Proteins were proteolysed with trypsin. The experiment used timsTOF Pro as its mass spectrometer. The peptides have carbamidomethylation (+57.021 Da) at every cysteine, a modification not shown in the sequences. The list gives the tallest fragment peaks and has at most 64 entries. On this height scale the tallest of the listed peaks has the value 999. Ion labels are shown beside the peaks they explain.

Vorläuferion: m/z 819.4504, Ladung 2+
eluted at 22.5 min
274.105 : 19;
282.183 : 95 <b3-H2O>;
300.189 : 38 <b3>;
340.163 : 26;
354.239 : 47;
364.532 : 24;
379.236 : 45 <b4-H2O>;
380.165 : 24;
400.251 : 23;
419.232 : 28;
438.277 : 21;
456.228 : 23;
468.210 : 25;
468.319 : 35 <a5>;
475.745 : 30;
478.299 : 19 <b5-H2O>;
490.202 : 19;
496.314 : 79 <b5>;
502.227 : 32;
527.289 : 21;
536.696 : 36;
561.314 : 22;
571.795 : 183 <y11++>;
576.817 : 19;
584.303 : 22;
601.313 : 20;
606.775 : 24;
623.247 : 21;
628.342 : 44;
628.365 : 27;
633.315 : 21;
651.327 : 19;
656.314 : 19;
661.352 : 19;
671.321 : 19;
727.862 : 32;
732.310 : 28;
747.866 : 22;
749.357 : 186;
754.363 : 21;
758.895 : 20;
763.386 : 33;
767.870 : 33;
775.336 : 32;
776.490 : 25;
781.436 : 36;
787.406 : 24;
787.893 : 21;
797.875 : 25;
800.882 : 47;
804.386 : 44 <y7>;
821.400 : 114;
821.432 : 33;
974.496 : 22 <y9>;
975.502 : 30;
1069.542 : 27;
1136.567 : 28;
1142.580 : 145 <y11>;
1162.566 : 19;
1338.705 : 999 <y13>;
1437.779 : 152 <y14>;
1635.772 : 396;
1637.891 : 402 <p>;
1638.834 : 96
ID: VTVPVPAGIEDGQTVR [probable]
Elemental formula: C71H120N20O24
Order not fixed by the main ion series: V1-T2, P4-V5, P6-A7, G8-I9, E10-R16